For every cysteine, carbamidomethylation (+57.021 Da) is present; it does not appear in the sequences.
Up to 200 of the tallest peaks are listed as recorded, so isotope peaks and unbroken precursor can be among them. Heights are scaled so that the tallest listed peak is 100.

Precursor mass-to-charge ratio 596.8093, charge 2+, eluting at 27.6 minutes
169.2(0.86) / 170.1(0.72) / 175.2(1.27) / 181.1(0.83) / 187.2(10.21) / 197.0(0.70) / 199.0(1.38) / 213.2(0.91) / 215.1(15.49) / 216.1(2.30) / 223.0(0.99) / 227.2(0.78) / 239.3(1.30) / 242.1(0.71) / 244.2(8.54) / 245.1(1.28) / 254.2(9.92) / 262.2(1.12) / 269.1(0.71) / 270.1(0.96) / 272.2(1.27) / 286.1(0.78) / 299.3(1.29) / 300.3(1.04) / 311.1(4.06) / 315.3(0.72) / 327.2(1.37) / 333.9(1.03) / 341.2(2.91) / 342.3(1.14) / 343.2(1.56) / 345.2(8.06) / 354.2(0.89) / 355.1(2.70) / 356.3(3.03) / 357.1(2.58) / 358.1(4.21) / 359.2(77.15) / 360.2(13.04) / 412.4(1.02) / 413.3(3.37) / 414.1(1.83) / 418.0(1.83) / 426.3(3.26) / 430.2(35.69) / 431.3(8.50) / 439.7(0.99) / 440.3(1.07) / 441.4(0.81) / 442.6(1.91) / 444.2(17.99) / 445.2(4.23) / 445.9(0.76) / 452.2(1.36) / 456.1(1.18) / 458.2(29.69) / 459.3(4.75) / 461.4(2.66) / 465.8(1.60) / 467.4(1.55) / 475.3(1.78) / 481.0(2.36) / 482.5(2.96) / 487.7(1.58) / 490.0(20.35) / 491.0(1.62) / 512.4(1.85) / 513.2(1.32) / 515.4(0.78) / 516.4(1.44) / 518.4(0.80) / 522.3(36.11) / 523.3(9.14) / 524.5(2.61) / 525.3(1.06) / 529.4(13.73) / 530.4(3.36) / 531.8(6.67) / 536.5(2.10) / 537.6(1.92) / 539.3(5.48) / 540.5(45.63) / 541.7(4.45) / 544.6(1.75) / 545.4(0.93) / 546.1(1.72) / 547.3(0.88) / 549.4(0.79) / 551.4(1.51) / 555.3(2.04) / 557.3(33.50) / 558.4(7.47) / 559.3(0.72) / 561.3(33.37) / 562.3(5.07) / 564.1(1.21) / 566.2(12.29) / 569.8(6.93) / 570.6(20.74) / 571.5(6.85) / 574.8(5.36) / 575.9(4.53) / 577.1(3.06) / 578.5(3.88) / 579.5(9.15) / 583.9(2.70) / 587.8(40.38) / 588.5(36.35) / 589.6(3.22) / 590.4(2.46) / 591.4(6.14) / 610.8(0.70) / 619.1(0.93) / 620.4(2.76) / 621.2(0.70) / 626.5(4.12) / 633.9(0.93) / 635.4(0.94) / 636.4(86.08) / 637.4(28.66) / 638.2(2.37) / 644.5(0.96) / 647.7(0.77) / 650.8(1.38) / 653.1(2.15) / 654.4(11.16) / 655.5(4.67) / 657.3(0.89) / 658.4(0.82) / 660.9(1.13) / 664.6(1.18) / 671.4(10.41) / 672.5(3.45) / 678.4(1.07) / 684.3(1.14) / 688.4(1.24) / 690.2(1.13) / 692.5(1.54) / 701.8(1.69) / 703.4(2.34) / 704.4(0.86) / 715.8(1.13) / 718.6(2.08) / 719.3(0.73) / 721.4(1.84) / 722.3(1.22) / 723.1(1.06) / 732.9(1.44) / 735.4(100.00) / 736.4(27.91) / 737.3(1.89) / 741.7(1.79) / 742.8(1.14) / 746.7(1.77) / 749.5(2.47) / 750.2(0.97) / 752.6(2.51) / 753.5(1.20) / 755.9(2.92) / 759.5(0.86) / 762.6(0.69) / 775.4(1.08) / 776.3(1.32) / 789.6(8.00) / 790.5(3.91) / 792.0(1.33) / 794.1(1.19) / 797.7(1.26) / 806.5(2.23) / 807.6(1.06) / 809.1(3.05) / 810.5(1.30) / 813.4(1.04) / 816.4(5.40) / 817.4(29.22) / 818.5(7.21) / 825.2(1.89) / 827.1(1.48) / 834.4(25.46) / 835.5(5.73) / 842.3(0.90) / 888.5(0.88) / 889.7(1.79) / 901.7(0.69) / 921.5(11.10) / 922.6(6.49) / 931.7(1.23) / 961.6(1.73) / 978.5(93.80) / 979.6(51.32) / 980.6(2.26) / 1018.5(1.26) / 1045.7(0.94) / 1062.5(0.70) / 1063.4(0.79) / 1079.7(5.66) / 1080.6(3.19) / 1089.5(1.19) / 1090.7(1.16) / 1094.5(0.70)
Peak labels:
735.4,y6
978.5,y8
636.4,y5
359.2,y3
979.6,y8 isotope
540.5,y9++
587.8,precursor-H2O++
522.3,y4
430.2,a4
557.3,b5
458.2,b4
817.4,b7-NH3
637.4,y5 isotope
736.4,y6 isotope
834.4,b7
490.0,y8++
215.1,b2
360.2,y3 isotope
654.4,b6-NH3
921.5,y7
671.4,b6
187.2,a2
254.2,b3-H2O
523.3,y4 isotope
244.2,a3 or y2-H2O
558.4,b5 isotope
818.5,b7-NH3 isotope
922.6,y7 isotope
835.5,b7 isotope
539.3,b5-H2O
816.4,b7-H2O
459.3,b4 isotope
655.5,b6-NH3 isotope
672.5,b6 isotope
341.2,y3-H2O
Sequence: ITGWVNYPSR
How sure: almost certain
Modifications: none
Theoretical neutral mass: 1191.6037 Da
Error: +0.3 ppm
Matched intensity: 67%
Cleavages seen: 7 of 9
Observed mass: 1191.604 Da
Order taken from the database: P8-R10

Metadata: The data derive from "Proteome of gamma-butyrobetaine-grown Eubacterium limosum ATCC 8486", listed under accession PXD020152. Sample species: Eubacterium limosum. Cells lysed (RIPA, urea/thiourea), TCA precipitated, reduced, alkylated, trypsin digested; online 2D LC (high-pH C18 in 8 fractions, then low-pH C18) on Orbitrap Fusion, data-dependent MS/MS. Recorded for this sample: strain: ATCC 8486; genome: CP019962.1; material: cells; treatment: gamma-butyrobetaine as growth substrate; dose: 50 mM; medium: defined anaerobic low salt medium. The digesting enzyme was trypsin. The mass spectrometer was Orbitrap Fusion. MS2 resolution: low (0.5 m/z tolerance).